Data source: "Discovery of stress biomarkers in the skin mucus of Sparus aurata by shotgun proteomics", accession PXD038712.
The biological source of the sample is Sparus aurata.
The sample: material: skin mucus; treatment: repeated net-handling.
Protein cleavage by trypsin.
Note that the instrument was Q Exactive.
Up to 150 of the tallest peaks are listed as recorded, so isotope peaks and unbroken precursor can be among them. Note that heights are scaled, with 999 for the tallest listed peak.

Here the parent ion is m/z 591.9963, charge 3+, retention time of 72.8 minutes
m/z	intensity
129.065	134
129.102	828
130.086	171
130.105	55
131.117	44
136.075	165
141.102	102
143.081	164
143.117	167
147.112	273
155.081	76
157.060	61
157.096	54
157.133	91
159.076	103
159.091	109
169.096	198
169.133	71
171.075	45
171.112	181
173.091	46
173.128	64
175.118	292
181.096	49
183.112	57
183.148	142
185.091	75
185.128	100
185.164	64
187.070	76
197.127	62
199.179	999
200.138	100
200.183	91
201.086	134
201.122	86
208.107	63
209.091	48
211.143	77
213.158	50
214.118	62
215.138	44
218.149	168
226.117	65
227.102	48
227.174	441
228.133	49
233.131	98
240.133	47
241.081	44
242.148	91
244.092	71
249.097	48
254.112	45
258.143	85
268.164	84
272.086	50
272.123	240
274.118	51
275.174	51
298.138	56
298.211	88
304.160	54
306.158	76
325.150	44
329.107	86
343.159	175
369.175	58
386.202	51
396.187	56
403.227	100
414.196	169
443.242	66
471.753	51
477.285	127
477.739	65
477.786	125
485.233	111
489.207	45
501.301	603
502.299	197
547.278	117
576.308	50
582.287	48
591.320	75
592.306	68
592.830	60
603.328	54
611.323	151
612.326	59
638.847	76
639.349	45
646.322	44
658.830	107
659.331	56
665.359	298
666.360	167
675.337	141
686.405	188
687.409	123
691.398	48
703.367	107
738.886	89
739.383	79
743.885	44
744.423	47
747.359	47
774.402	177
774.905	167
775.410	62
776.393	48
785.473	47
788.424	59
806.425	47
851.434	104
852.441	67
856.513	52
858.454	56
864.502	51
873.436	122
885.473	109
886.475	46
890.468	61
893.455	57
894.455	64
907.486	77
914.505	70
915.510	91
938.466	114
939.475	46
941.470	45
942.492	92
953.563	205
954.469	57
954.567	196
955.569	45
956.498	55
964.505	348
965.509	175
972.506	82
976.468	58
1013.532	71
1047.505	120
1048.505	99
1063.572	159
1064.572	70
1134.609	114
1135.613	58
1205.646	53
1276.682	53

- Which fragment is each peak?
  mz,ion
129.10,y1-H2O
130.09,y1-NH3
130.11,y1-H2O+i
136.08,immonium Y
147.11,y1
199.18,a2
200.14,y2-H2O
200.18,a2+i
201.12,y2-NH3
214.12,AAA internal
218.15,y2
227.17,b2
228.13,AVG internal
240.13,SVA-H2O internal
242.15,y5-H2O²⁺
254.11,AAE-H2O internal
258.14,SVA internal
272.12,AAE internal
298.21,b3
343.16,AAEA internal
501.30,y5
603.33,y12²⁺
638.85,y13²⁺
639.35,y13²⁺+i
703.37,y14²⁺
738.89,y15²⁺
739.38,y15²⁺+i
744.42,y7
774.40,y16²⁺
774.91,y16²⁺+i
775.41,y16²⁺+2i
907.49,y8
964.51,y9
965.51,y9+i
1063.57,y10
1064.57,y10+i
1134.61,y11
1135.61,y11+i
1205.65,y12
1276.68,y13

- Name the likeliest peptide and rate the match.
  {"LLAAEAAAVGYKDPSVAK": "very high, 99%"}